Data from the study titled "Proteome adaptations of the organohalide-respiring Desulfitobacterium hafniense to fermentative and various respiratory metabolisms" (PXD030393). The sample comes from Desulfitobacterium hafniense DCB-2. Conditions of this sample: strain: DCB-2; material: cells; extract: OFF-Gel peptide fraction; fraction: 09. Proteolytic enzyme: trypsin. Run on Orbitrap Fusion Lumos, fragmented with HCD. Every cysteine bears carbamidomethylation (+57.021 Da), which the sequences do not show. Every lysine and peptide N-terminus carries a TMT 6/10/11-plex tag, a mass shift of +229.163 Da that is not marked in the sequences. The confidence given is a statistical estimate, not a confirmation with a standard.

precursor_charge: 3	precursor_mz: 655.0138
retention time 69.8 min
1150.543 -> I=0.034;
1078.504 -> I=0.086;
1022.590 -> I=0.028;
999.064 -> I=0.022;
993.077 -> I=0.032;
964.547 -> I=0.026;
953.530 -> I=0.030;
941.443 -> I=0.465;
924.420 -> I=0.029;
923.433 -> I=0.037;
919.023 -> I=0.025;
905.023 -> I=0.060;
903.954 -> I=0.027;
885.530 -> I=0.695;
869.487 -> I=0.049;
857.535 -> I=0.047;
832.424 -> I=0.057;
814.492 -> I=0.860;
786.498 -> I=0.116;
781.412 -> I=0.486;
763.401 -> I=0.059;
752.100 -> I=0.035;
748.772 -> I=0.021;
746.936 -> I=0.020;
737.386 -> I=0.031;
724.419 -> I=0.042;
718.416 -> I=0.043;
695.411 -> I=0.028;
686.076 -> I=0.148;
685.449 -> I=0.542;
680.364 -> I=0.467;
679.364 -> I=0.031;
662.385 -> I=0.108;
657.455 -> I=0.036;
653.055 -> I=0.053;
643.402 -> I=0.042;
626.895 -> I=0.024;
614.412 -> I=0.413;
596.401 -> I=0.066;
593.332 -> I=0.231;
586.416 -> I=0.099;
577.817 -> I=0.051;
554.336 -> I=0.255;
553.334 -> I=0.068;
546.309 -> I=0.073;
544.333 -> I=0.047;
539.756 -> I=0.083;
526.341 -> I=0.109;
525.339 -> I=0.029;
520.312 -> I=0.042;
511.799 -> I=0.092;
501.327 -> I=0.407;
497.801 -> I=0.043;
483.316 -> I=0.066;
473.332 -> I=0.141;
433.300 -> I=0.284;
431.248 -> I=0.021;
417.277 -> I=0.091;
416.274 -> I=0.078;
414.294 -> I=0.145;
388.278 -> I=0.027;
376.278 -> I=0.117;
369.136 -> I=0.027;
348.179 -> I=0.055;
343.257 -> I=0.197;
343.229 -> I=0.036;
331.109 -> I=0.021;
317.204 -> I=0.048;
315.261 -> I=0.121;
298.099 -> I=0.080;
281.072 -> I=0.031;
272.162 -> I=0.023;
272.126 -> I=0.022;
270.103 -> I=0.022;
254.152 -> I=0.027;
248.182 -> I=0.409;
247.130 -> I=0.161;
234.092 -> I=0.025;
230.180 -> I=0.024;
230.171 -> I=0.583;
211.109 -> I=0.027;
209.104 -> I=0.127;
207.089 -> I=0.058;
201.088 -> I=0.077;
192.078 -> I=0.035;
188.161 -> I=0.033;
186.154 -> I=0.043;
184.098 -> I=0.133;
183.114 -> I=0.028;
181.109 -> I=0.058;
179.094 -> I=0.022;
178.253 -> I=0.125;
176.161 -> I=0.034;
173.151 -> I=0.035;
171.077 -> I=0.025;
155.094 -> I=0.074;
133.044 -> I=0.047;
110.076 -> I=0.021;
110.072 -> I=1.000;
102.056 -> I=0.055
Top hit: IASIAEAHCTSCGK (99%)
Elemental formula: C76[13C]8H141N21[15N]2O26S2; Calculated mass: 1962.0069 Da; Mass error: +6.5 ppm; Share of listed intensity explained: 72%; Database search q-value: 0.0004; Source protein: Hydrogenase large subunit domain protein (Dhaf_0996, B8FYG9); Position in protein: 162-175; Organism: Desulfitobacterium hafniense
Annotation: 102.06: E immonium | 110.07: H immonium | 133.04: C(cam) immonium | 181.11: internal AH-CO | 201.09: internal AE | 209.10: internal AH | 230.17: whole tag | 254.15: internal ASI-H2O | 270.10: internal HC-CO | 272.13: internal AEA | 272.16: internal ASI | 298.10: internal HC | 315.26: a1 | 343.26: b1 | 369.14: internal AHC | 376.28: y1 | 414.29: b2 | 416.27: y2-NH3 | 433.30: y2 | 473.33: a3 | 483.32: b3-H2O | 501.33: b3 | 511.80: b8++ | 539.76: y7++ | 586.42: a4 | 593.33: y3 | 596.40: b4-H2O | 614.41: b4 | 657.46: a5 | 680.36: y4 | 685.45: b5 | 763.40: y5-H2O | 781.41: y5 | 786.50: a6 | 814.49: b6 | 857.54: a7 | 885.53: b7 | 923.43: y6-H2O | 924.42: y6-NH3 | 941.44: y6 | 1022.59: b8 | 1078.50: y7